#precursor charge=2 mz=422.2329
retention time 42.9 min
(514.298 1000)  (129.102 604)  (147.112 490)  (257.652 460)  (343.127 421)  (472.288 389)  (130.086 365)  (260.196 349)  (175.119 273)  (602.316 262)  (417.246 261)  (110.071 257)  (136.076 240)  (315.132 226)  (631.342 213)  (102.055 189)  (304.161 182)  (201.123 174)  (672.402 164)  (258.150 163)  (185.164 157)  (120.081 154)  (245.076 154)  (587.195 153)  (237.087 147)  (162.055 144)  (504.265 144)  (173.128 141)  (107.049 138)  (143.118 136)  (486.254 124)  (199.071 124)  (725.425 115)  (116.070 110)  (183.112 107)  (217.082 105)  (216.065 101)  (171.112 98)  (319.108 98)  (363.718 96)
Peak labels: a1 at 102.055, y1 at 175.119, b2-H2O at 199.071, b2 at 217.082, y4++ at 257.652, y2 at 304.161, y3 at 417.246, y4 at 514.298
Peptide call: ESLPIER (confidence 0.99)
Molecular formula: C36H62N10O13
Theoretical neutral mass: 842.4498 Da
Error: +1.7 ppm
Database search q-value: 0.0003
Protein: Threonine--tRNA ligase (thrZ, A0ABZ0U7N2)
Residues: 129-135
Taxon: Blautia producta
Neutral mass: 842.451 Da

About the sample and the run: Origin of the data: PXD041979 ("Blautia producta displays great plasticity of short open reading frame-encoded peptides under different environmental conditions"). This sample is of Blautia producta ATCC 27340 = DSM 2950 origin. Sample details: strain: DSM 2950; genome: CP039126; material: cells; time: exponential phase; medium: YCFA; extract: low-molecular-weight fraction, basic depletion (ACN/TEAB). Protease used: trypsin. Fragmentation was done with HCD.